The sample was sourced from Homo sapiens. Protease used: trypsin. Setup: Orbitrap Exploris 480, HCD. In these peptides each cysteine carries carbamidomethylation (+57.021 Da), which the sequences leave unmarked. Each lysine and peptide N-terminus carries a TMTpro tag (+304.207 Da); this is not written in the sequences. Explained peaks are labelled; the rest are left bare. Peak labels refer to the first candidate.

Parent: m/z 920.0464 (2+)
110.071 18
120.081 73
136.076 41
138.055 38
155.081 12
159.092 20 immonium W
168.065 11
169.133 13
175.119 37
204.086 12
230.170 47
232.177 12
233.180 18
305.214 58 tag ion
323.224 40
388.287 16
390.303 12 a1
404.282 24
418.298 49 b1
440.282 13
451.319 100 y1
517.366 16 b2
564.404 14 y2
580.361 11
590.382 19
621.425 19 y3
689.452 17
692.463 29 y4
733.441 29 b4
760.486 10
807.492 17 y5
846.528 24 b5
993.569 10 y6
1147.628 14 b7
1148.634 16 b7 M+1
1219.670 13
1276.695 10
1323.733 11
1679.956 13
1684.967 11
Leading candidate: LVSELWDAGIK
Confidence in the match: confident
Competing matches: none close
Chemical formula: C73[13C]14H141N15[15N]4O23; Theoretical neutral mass: 1838.0799 Da; Precursor mass error: -0.9 ppm; Backbone bonds with an ion: 9 of 10; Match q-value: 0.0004; Source protein: Histidine--tRNA ligase, cytoplasmic (HARS1, P12081); Organism: Homo sapiens; Measured neutral mass: 1838.078 Da; Residues whose order the peaks leave open: S3-E4